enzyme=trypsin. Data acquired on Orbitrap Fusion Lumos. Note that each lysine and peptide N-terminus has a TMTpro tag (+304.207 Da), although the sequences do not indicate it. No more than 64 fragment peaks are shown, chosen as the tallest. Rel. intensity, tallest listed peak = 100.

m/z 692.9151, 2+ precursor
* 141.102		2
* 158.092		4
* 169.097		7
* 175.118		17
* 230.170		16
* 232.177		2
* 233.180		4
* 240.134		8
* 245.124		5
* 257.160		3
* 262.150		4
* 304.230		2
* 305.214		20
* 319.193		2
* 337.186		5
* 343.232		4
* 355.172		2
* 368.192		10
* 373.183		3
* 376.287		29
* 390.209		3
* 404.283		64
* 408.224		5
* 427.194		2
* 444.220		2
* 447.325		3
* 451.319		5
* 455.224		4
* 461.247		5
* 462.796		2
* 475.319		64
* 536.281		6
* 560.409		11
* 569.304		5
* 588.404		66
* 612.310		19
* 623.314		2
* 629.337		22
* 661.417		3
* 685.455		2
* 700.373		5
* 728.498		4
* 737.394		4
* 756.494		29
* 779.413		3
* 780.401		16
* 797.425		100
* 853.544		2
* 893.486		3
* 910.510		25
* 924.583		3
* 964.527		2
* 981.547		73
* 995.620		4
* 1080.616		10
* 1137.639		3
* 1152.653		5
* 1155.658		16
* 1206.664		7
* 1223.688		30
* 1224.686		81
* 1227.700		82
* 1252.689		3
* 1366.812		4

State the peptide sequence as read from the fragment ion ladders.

The precursor is at m/z 692.9151, its charge is 2+, and its neutral mass is 1383.816 Da.

The y ions, taken from the C-terminus, build up from water plus a proton (19.018):
y1 175.118: +156.100 = R
y2 262.150: +87.032 = S
y3 390.209: +128.059 = Q
y4 461.247: +71.038 = A
y6 629.337: +168.090 = a gap that may be A + P (this step gives no order)
y7 700.373: +71.036 = A
y8 797.425: +97.052 = P
y9 910.510: +113.085 = L/I
y10 981.547: +71.037 = A
Beyond the last y ion, up to the whole peptide (MH+): 403.28 = V with the terminal +304.21

Reading from the N-terminal end, the b series starts at a proton (1.007):
b1 404.283: +403.276 = V with the terminal +304.21
b2 475.319: +71.036 = A
b3 588.404: +113.085 = L/I
b4 685.455: +97.051 = P
b5 756.494: +71.039 = A
b6 853.544: +97.050 = P
b7 924.583: +71.039 = A
b8 995.620: +71.037 = A
Delta (MH+ - H2O - last b): 371.19 = a gap of unknown composition

Assigned peptide VALPAPAAQSR, theoretical mass 1383.816 Da. The ladders do not distinguish L from I.

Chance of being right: 99%
What each peak is:
ion	m/z
PA-CO internal	141.10
y1-NH3	158.09
PA internal	169.10
y1	175.12
APA internal	240.13
y2-NH3	245.12
y2	262.15
intact tag	305.21
PAPA internal	337.19
PAAQ internal	368.19
y3-NH3	373.18
a1	376.29
y3	390.21
b1	404.28
PAPAA internal	408.22
y4-NH3	444.22
a2	447.33
PAAQS internal	455.22
y4	461.25
b2	475.32
PAPAAQ internal	536.28
a3	560.41
b3	588.40
y6-NH3	612.31
y6	629.34
b4	685.46
y7	700.37
a5	728.50
b5	756.49
y8-H2O	779.41
y8-NH3	780.40
y8	797.43
b6	853.54
y9-NH3	893.49
y9	910.51
b7	924.58
y10-NH3	964.53
y10	981.55
b8	995.62